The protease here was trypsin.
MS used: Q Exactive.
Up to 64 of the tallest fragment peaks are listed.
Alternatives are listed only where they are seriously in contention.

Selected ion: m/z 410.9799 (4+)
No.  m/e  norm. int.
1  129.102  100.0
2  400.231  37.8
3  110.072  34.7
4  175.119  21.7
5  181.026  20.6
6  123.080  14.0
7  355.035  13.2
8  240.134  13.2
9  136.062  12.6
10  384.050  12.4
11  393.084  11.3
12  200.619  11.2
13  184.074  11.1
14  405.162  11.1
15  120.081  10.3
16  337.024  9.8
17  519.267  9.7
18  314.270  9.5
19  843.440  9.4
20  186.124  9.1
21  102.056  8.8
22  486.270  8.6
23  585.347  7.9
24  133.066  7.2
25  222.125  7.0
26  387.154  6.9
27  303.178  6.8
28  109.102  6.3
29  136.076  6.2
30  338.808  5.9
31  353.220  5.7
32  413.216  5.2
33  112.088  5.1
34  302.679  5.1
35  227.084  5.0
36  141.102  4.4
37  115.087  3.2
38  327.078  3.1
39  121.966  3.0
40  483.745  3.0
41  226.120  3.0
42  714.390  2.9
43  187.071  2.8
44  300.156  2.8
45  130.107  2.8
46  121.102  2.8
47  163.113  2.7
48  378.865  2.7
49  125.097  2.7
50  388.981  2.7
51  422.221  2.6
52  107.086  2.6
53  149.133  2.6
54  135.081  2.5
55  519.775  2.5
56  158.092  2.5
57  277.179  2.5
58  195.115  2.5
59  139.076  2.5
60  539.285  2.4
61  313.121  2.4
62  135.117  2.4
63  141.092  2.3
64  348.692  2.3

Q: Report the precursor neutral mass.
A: 1639.890 Da, where the mass equals 4 times (m/z − 1.00728).

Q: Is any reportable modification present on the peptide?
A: The answer is no.

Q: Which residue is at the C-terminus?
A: Residue: arginine (R).

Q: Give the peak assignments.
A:
102.056: a1
112.088: imm. R-NH3
158.092: y1-NH3
175.119: y1
200.619: y3^2+
240.134: b2-H2O
300.156: internal-LGE
303.178: y2
348.692: y6-H2O^2+
353.220: b3-H2O
400.231: y3
413.216: y7-H2O^2+
422.221: y7^2+
486.270: y8^2+
519.775: b9-H2O^2+
539.285: b5-H2O
585.347: y5
714.390: y6
843.440: y7

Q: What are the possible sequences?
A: EKLGEIKEEGKPQR
Confidence: high, 99%

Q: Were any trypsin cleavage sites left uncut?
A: After K2 and K7; 2 in total.

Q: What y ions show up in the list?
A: y1, y2, y3, y5, y6, y7 and y8.

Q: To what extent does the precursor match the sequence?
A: The calculated m/z is 410.9796, so the error is +0.7 ppm.